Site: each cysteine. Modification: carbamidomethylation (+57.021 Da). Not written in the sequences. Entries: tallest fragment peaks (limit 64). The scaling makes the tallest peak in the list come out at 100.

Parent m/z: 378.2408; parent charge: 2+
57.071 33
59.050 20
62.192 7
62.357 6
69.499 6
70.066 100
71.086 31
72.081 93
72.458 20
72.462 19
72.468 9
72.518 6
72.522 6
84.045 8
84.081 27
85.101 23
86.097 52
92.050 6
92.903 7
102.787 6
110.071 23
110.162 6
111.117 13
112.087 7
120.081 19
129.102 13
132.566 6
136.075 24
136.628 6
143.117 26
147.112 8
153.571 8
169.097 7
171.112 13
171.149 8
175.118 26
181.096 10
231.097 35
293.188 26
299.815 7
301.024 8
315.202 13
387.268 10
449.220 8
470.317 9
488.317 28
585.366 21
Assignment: VAPTVLR - 0.90
Modifications: none
Elemental formula: C34H62N10O9
Monoisotopic mass: 754.4701 Da
Species: Nitrospira moscoviensis
Observed mass: 754.467 Da
Order not shown by the fragments: V1-A2, V5-L6
Identified fragments:
57.071 33 unknown
59.050 20 unknown
62.192 7 unknown
62.357 6 unknown
69.499 6 unknown
70.066 100 imm P
71.086 31 unknown
72.081 93 imm V
72.458 20 unknown
72.462 19 unknown
72.468 9 unknown
72.518 6 unknown
72.522 6 unknown
84.045 8 unknown
84.081 27 unknown
85.101 23 unknown
86.097 52 imm L/I
92.050 6 unknown
92.903 7 unknown
102.787 6 unknown
110.071 23 unknown
110.162 6 unknown
111.117 13 unknown
112.087 7 imm R-17
120.081 19 unknown
129.102 13 unknown
132.566 6 unknown
136.075 24 unknown
136.628 6 unknown
143.117 26 a2
147.112 8 unknown
153.571 8 unknown
169.097 7 int AP
171.112 13 b2
171.149 8 unknown
175.118 26 y1
181.096 10 unknown
231.097 35 unknown
293.188 26 y5(2+)
299.815 7 unknown
301.024 8 unknown
315.202 13 unknown
387.268 10 y3
449.220 8 unknown
470.317 9 unknown
488.317 28 y4
585.366 21 y5

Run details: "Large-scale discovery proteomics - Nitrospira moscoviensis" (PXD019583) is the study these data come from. The sample originates from Nitrospira moscoviensis. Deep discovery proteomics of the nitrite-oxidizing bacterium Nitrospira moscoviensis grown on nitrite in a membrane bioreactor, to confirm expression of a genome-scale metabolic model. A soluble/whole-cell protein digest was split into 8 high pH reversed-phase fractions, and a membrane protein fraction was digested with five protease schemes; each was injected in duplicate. Digestion was done with trypsin. MS instrument: Q Exactive.